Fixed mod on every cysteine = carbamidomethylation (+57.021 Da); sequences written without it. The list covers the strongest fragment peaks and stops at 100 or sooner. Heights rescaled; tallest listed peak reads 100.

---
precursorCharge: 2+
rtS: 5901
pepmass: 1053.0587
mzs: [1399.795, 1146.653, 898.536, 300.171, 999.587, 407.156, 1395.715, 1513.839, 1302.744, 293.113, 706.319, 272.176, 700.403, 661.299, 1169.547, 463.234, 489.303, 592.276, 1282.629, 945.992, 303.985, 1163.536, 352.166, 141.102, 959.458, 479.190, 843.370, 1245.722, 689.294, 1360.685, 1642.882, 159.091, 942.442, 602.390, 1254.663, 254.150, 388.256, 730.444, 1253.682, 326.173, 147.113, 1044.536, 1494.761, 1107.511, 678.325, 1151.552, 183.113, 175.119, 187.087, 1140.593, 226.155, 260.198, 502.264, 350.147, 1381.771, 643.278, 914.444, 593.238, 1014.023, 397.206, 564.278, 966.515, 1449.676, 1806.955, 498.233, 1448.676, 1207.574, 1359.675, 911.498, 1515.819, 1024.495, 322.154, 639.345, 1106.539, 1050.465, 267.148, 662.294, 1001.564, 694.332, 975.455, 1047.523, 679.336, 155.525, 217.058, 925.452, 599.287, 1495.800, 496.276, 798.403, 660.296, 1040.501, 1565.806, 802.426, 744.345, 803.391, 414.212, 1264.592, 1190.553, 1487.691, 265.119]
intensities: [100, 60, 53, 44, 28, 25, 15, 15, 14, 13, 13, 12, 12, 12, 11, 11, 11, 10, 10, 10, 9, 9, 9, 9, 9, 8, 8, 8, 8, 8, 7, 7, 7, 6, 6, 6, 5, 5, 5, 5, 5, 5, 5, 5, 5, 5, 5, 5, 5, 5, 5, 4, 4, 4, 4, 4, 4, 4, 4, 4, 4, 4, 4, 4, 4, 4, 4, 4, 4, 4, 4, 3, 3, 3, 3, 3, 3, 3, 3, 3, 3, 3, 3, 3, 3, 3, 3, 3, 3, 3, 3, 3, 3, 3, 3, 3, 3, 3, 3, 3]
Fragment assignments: 147.113 y1, 260.198 y2, 388.256 y3, 489.303 y4, 602.390 y5, 730.444 y6, 898.536 y8, 999.587 y9, 1146.653 y10, 1245.722 y11, 1302.744 y12, 1399.795 y13, 700.403 y13^2, 1513.839 y14, 1642.882 y15, 300.171 b2, 463.234 b3, 592.276 b4, 706.319 b5, 959.458 b8, 1106.539 b9, 1207.574 b10, 689.294 b5-17, 843.370 b7-17, 942.442 b8-17, 1190.553 b10-17, 272.176 a2, 564.278 a4, 678.325 a5, 1044.536 parent-17^2, 254.150 internal-PGV, 265.119 internal-YE-28, 293.113 internal-YE, 322.154 internal-WY-28, 350.147 internal-WY, 407.156 internal-YEN, 479.190 internal-WYE, 502.264 internal-PGVFT, 593.238 internal-WYEN, 639.345 internal-PAQLTQ, 159.091 imm(W)
Ranking:
1) LWYENPGVFTPAQLTQIK (secure)
PTMs: none
Molecular formula: C100H149N23O27
Calculated mass: 2104.0993 Da
Precursor error: +1.7 ppm
Explained intensity: 67%
Backbone bonds with an ion: 15 of 17
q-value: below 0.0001
Taxon: Bos taurus

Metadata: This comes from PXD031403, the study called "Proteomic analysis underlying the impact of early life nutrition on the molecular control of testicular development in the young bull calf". organism=Bos taurus. Experimental condition: material: testes parenchyma. The proteins underwent trypsin digestion. Recorded with HCD fragmentation (instrument: Q Exactive).